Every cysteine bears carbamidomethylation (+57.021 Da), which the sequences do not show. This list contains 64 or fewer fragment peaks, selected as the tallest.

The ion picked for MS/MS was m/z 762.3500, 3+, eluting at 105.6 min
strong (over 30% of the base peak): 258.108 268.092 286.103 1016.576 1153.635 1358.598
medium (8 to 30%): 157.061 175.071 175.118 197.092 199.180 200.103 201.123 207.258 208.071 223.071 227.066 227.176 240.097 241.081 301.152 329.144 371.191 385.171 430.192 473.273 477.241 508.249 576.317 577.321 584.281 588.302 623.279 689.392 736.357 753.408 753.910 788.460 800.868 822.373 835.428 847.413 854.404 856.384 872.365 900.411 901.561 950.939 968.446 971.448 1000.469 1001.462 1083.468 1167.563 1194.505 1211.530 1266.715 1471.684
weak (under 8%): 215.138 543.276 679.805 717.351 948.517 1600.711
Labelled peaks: internal AQ = 200.103, y2-NH3 = 201.123, a2 = 258.108, b2-H2O = 268.092, b2 = 286.103, internal TAQ = 301.152, internal AQE = 329.144, internal QEI = 371.191, b3 = 385.171, internal TAQE = 430.192, y5 = 473.273, y6 = 588.302, y12²⁺ = 679.805, y7 = 717.351, y13²⁺ = 736.357, y14²⁺ = 800.868, y8 = 854.404, y15-NH3²⁺ = 856.384, y16²⁺ = 900.411, y17²⁺ = 950.939, y9 = 968.446, y18²⁺ = 1000.469, y10 = 1083.468, y11-NH3 = 1194.505, y11 = 1211.530, y12 = 1358.598, y13 = 1471.684, y14 = 1600.711
Candidate sequences:
* (+42.01)-DQVTAQEIFQDNHEDGPTAK - 99%
Calculated monoisotopic mass: 2284.0244 Da
Backbone bonds with an ion: 13 of 19
Taxon: Homo sapiens
Precursor neutral mass: 2284.028 Da
Residues whose order the peaks leave open: D1-Q2, A5-Q6, G16-K20

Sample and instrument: The sample originates from Homo sapiens. Recorded for this sample: strain: OVISE; material: cultured cells; genotype: ARID1A mutant with tet-inducible wild-type ARID1A; treatment: doxycycline (ARID1A induction); dose: 1 µg/ml; time: 96 h; medium: RPMI 1640 with 10% fetal calf serum. The enzyme used for digestion was trypsin. Dissociation method: HCD.